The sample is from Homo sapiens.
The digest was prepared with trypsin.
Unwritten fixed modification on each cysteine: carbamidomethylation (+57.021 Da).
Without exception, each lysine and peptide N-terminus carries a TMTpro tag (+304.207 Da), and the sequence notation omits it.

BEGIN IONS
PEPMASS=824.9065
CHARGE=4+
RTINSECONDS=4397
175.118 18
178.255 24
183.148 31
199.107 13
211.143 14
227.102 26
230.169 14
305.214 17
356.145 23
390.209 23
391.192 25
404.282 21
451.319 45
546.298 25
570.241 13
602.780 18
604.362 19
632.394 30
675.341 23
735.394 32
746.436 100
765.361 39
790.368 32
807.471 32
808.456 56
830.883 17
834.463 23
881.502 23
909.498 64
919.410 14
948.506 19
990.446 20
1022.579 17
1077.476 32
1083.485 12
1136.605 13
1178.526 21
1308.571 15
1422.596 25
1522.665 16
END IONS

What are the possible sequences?
  VLDNYLTSPLPEEVDETSAEDEGVSQR (99%)

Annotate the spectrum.
y1 175.118 | y3 390.209 | y5 546.298 | y6 675.341 | y7 790.368 | y8 919.410 | y9 990.446 | y10 1077.476 | y11 1178.526 | y13 1422.596 | b1 404.282 | b3 632.394 | b4 746.436 | b5 909.498 | b6 1022.579 | a5 881.502 | int. PL-CO 183.148 | int. PE-CO 199.107 | int. PL 211.143 | int. PE 227.102 | int. PEE 356.145 | int. PEEVD 570.241 | whole tag 305.214

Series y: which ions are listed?
y1, y3, y5, y6, y7, y8, y9, y10, y11 and y13.

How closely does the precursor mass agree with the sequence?
Taking 824.9049 as the calculated m/z, the error equals +2.0 ppm.

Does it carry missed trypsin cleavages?
There are none.

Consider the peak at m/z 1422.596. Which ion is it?
For m/z 1422.596, the assignment is y13: the last 13 residues (DETSAEDEGVSQR), charge 1+.